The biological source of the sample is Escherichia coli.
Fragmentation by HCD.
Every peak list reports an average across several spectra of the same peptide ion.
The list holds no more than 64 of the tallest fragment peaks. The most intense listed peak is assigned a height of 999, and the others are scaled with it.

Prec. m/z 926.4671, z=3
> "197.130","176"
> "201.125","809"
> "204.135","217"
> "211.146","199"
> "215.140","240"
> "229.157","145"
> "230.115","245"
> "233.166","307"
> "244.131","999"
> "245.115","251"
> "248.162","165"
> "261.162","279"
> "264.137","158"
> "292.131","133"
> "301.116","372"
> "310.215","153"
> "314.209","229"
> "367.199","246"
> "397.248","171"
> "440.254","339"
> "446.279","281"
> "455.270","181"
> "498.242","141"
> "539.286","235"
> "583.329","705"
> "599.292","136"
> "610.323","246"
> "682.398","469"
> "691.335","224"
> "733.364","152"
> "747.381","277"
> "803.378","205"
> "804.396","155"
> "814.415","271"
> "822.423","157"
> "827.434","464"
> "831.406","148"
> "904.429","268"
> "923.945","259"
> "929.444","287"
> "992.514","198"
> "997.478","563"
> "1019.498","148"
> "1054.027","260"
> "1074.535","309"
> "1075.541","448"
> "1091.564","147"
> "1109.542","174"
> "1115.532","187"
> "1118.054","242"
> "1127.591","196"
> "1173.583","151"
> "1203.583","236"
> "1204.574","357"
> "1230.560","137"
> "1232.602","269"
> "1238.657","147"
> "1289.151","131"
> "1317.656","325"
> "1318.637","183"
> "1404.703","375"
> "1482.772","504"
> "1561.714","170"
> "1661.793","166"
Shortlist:
  SILTQQIFWVNSNRPMDWDWIK	strong, 90%
Modifications: none | Monoisotopic mass: 2776.3795 Da | Source protein: Mechanosensitive channel MscK (mscK, P77338) | Organism: Escherichia coli | Residues whose order the peaks leave open: S1-I2, T4-Q5, W9-D17, W18-D19, W20-K22
Marked peaks: b2 = 201.13; b3 = 314.21; b4-H2O = 397.25; y3 = 446.28; y5 = 747.38; y14²⁺ = 923.95; y15²⁺ = 997.48; y16²⁺ = 1054.03; y17-NH3²⁺ = 1109.54; y17²⁺ = 1118.05; y19²⁺ = 1232.60; y20²⁺ = 1289.15